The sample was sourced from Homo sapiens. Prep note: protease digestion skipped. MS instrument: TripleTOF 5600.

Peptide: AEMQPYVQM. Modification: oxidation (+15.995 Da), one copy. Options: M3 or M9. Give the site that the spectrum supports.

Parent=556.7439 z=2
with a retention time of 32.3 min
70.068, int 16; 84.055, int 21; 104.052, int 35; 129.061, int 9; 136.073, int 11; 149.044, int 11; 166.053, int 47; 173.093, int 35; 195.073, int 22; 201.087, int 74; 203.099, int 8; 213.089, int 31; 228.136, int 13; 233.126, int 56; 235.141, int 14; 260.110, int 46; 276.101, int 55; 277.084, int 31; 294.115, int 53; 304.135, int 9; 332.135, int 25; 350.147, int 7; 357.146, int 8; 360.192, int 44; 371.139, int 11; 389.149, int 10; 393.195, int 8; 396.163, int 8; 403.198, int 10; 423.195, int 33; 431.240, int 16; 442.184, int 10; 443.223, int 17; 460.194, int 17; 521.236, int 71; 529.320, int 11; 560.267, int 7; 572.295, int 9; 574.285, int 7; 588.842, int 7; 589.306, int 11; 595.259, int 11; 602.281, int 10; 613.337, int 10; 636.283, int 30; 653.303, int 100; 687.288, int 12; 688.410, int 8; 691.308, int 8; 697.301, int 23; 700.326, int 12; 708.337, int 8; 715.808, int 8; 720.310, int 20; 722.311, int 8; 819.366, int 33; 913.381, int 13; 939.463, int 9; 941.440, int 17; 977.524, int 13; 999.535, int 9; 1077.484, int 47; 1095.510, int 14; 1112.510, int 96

Putting the modification on M9 matches y1 at 166.053, y2 at 294.115 and y5 at 653.303; putting it on M3 does not. The peptide is AEMQPYVQM[Oxidation], with the modification on M9.

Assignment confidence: 99%
Fragment assignments:
* 70.068 = P immonium
* 104.052 = M immonium
* 136.073 = Y immonium
* 166.053 = y1
* 173.093 = a2
* 201.087 = b2
* 277.084 = y2-17
* 294.115 = y2
* 304.135 = a3
* 332.135 = b3
* 442.184 = b4-18
* 460.194 = b4
* 589.306 = y5-64
* 636.283 = y5-17
* 653.303 = y5
* 720.310 = b6
* 819.366 = b7